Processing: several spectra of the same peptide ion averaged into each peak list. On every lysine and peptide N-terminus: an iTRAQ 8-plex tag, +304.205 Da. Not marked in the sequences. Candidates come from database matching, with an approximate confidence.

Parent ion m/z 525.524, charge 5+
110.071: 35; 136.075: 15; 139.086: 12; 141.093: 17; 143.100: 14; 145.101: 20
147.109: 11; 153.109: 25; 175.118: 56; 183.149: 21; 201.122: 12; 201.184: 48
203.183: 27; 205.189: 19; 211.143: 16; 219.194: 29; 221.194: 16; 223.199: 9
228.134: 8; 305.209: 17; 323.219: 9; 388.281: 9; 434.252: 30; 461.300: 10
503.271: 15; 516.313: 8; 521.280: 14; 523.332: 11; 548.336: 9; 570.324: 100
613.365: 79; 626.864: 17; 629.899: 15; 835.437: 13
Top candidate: ESAKDIINVKPLIDR 99%
PTMs: only the fixed ones; Calculated monoisotopic mass: 2622.5837 Da; Share of listed intensity explained: 54%; Protein match: Oxygen-evolving enhancer protein 3-1, chloroplastic (PSBQ1, Q9XFT3); Location: 129-143; Taxon: Arabidopsis thaliana; Order not shown by the fragments: A3-D5, N8-V9, L12-D14
Ions assigned:
110.071: 35 ?; 136.075: 15 ?; 139.086: 12 ?; 141.093: 17 ?; 143.100: 14 ?; 145.101: 20 ?
147.109: 11 ?; 153.109: 25 ?; 175.118: 56 y1; 183.149: 21 int(PL-CO); 201.122: 12 ?; 201.184: 48 ?
203.183: 27 ?; 205.189: 19 ?; 211.143: 16 int(PL); 219.194: 29 ?; 221.194: 16 ?; 223.199: 9 ?
228.134: 8 int(IN); 305.209: 17 intact tag; 323.219: 9 ?; 388.281: 9 ?; 434.252: 30 b1; 461.300: 10 ?
503.271: 15 b2-H2O; 516.313: 8 y4; 521.280: 14 b2; 523.332: 11 y6²⁺; 548.336: 9 int(KD); 570.324: 100 b5²⁺
613.365: 79 y5; 626.864: 17 b6²⁺; 629.899: 15 y8²⁺; 835.437: 13 ?

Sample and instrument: The sample derives from Arabidopsis thaliana. Tandem mass spectra were obtained by HCD.